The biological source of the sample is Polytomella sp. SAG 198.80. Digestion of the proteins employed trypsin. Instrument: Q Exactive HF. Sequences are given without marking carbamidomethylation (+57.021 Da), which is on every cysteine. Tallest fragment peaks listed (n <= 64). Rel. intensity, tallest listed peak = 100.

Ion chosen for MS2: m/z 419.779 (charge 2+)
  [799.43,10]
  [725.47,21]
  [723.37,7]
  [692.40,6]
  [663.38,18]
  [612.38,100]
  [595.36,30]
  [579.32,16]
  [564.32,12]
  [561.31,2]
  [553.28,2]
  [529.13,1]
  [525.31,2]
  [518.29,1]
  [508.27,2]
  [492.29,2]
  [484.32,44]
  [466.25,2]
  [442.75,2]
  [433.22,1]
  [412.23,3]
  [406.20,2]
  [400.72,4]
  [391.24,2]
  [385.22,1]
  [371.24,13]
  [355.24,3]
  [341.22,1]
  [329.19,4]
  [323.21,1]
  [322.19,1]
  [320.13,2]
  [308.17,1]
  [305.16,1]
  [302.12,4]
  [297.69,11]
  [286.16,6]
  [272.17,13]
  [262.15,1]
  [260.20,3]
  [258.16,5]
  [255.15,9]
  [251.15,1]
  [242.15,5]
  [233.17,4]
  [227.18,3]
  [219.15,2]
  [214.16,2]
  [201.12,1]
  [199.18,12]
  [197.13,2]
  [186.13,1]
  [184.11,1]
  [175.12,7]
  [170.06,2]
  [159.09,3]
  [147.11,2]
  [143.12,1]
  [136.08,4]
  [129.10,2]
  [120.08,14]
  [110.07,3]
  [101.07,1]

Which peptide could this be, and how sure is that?
1. LLQIVPR (confidence 99%)

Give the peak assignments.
[(101.07, "immonium Q"), (175.12, "y1"), (197.13, "int VP"), (199.18, "a2"), (214.16, "int LQ-CO"), (227.18, "b2"), (242.15, "int LQ"), (255.15, "y2-NH3"), (272.17, "y2"), (341.22, "int QIV"), (355.24, "b3"), (371.24, "y3"), (484.32, "y4"), (595.36, "y5-NH3"), (612.38, "y5"), (725.47, "y6")]

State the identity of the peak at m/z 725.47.
For m/z 725.47, the assignment is y6: the last 6 residues (LQIVPR), charge 1+.

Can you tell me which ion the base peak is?
m/z 612.38 is y5: the last 5 residues (QIVPR), charge 1+.

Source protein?
Anaphase-promoting complex subunit 4 WD40 domain-containing protein (PPAR00522_LOCUS3386, A0A7S0UR52, Polytomella parva), residues 394 to 400.

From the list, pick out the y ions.
y1, y2, y3, y4, y5 and y6.